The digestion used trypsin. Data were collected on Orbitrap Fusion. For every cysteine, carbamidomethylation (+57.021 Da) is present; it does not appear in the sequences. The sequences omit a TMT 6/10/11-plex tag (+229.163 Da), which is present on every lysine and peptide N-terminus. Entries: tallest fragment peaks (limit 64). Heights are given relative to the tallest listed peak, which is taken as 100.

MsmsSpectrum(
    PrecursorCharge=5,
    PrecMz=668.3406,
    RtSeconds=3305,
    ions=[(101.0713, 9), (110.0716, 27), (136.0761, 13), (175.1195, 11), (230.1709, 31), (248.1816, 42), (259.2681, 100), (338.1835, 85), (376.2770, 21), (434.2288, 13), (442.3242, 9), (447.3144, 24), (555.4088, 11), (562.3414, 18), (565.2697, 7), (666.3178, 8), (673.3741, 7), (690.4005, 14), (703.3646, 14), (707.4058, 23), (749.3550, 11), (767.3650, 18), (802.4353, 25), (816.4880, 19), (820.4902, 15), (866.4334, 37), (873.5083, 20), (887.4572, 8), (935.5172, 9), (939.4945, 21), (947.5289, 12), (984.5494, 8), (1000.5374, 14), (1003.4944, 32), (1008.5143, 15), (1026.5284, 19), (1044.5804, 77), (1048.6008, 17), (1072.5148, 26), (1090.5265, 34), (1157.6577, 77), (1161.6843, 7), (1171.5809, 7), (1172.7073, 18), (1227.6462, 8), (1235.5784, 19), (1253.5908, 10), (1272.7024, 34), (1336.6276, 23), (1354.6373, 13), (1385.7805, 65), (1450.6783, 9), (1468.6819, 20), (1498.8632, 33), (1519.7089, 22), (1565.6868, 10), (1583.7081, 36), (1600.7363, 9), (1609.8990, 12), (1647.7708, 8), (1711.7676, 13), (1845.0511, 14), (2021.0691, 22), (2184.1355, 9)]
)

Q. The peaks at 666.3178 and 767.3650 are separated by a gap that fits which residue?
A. Taking the difference yields 101.0472, in agreement with threonine (T), residue mass 101.0477.

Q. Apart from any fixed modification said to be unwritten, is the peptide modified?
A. Yes. Mods: oxidation on M2.

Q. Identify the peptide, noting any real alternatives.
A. GM(ox)MTTVHSYTNDQQILDLPHKDYR [98%]

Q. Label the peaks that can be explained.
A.
immonium Q: 101.0713
immonium H: 110.0716
immonium Y: 136.0761
y1: 175.1195
cleaved tag: 230.1709
y2: 338.1835
b2: 434.2288
b3: 565.2697
b4: 666.3178
b5-CH4SO: 703.3646
PHKD internal: 707.4058
b5-H2O: 749.3550
b5: 767.3650
b6-CH4SO: 802.4353
b6: 866.4334
b7-CH4SO: 939.4945
y5: 947.5289
b7: 1003.4944
b8-CH4SO: 1026.5284
y6: 1044.5804
b8-H2O: 1072.5148
b8: 1090.5265
y7: 1157.6577
b9-H2O: 1235.5784
b9: 1253.5908
y8: 1272.7024
b10-H2O: 1336.6276
b10: 1354.6373
y9: 1385.7805
b11-H2O: 1450.6783
b11: 1468.6819
y10: 1498.8632
b12-CH4SO: 1519.7089
b12-H2O: 1565.6868
b12: 1583.7081
y11-NH3: 1609.8990
b13-CH4SO: 1647.7708
b13: 1711.7676

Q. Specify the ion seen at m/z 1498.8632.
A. The ion y10 gives the peak at m/z 1498.8632; it corresponds to the last 10 residues (ILDLPHKDYR), charge 1+.